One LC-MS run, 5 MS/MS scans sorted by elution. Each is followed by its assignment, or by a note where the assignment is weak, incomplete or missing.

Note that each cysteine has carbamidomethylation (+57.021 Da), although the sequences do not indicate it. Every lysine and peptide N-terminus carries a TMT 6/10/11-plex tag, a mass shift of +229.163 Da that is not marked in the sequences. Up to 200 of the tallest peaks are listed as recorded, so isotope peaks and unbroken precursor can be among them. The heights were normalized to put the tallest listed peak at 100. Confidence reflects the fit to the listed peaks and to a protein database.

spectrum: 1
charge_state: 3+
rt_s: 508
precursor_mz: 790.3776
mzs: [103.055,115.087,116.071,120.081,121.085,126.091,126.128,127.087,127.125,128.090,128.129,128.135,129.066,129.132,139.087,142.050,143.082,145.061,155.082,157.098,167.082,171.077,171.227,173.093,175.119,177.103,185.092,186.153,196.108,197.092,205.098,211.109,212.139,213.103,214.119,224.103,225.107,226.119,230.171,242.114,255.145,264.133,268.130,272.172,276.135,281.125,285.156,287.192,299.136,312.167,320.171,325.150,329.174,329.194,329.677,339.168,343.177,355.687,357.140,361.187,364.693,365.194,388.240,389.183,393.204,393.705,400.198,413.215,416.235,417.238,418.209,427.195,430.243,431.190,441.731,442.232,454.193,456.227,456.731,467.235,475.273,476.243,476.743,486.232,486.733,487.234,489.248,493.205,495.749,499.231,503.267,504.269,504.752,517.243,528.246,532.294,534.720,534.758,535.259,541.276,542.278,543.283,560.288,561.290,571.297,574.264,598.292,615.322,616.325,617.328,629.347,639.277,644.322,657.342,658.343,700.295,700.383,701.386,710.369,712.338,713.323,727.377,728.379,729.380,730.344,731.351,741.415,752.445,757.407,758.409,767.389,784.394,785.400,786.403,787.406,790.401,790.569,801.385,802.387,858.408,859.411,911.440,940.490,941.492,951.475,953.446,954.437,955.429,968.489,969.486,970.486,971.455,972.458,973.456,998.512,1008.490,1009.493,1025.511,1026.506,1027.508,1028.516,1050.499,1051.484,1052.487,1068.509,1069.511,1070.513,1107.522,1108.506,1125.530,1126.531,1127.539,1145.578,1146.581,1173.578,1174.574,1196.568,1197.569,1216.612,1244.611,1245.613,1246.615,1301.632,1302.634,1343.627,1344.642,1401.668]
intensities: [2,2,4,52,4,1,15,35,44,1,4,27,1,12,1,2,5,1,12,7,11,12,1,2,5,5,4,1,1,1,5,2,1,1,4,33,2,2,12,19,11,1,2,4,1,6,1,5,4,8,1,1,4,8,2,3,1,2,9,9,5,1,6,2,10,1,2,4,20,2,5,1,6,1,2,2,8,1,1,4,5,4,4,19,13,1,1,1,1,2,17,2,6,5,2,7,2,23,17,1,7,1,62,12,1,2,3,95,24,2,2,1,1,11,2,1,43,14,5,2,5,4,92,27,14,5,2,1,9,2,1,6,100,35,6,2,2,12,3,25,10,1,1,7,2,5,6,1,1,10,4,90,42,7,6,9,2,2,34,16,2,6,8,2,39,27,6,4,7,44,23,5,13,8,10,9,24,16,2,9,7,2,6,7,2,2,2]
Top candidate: unidentified

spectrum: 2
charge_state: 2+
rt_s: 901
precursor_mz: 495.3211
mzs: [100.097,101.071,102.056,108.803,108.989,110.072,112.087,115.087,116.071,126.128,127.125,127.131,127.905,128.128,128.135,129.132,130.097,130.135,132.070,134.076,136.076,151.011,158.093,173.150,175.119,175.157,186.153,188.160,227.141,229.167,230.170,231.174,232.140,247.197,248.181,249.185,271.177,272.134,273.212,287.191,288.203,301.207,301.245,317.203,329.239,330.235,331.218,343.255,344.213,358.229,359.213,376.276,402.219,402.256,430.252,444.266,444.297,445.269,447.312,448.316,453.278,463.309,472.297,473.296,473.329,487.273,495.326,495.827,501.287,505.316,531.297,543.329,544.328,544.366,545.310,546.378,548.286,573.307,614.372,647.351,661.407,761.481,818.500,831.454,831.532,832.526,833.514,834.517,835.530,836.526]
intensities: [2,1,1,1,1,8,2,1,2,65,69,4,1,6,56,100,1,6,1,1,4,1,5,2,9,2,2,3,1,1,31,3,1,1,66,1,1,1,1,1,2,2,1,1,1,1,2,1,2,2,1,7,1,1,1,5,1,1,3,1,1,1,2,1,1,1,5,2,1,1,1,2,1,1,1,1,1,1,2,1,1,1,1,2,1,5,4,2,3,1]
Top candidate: not identified

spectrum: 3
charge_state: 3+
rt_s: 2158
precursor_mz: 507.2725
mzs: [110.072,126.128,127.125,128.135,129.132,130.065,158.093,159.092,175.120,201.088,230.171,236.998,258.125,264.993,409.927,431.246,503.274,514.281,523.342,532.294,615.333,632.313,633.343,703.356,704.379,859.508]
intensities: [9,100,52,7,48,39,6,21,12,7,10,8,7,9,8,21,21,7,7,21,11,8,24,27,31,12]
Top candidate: not identified

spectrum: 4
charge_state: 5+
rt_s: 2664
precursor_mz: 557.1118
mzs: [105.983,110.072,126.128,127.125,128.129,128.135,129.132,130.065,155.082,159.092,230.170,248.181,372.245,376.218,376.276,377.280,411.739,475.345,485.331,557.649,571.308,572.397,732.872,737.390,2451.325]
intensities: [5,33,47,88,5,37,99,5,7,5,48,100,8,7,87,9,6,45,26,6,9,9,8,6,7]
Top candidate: no reliable match

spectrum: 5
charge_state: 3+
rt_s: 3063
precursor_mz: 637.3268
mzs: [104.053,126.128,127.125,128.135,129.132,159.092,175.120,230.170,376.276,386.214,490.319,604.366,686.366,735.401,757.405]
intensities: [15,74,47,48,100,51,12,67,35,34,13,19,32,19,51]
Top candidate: QVNDAMTWMNNK
Match confidence: secure
Precursor error: -0.3 ppm
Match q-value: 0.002
Peak labels: 376.276 -> y1, 490.319 -> y2, 604.366 -> y3, 735.401 -> y4, 686.366 -> b4, 757.405 -> b5, 104.053 -> M immonium, 159.092 -> W immonium, 230.170 -> cleaved tag, 126.128 -> tag reporter, 127.125 -> tag reporter, 128.135 -> tag reporter, 129.132 -> tag reporter

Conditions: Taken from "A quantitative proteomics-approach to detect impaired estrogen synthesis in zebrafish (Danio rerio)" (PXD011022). Taxonomy: Danio rerio. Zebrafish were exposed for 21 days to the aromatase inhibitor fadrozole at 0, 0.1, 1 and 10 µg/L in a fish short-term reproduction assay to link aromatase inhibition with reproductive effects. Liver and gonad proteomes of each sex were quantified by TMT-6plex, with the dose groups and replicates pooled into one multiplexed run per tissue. Conditions of this sample: material: testis; time: 21 days exposure. Digested with trypsin. Spectrometer: Q Exactive.